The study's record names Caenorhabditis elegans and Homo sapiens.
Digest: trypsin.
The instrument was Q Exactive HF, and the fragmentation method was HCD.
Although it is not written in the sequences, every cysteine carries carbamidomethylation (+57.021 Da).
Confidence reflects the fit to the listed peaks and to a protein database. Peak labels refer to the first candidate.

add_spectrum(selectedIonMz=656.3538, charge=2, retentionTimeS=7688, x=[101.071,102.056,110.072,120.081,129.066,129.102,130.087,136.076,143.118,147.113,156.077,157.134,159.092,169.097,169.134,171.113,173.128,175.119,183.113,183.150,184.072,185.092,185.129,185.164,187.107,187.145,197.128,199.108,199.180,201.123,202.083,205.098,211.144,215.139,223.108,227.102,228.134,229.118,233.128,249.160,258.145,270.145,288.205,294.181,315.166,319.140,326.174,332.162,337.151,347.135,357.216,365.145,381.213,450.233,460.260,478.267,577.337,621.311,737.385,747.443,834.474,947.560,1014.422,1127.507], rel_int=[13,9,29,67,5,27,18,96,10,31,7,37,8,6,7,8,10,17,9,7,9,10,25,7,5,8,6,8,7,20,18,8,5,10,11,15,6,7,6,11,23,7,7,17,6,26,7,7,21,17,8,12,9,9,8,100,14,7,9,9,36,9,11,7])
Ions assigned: y1 at 147.113, y2 at 294.181, y3 at 381.213, y4 at 478.267, y5 at 577.337, y7 at 747.443, y8 at 834.474, y9 at 947.560, b3 at 202.083, b4 at 365.145, y1-H2O at 129.102, y1-NH3 at 130.087, y4-H2O at 460.260, b3-H2O at 184.072, b4-H2O at 347.135, a4 at 337.151, GI-CO internal at 143.118, VP-CO internal at 169.134, GI internal at 171.113, IS-CO internal at 173.128, IS-H2O internal at 183.113, PS internal at 185.092, VP internal at 197.128, IS internal at 201.123, ISG internal at 258.145, PSF internal at 332.162, SGIV internal at 357.216, immonium F at 120.081, immonium Y at 136.076
Shortlist: {"GGSYISGIVPSFK": 0.99}
Modified residues: none; Monoisotopic mass: 1310.6871 Da; Cleavages seen: 9 of 12; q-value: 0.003; Protein: Protein lgg-2 (lgg-2, Q23536); Protein positions: 6-18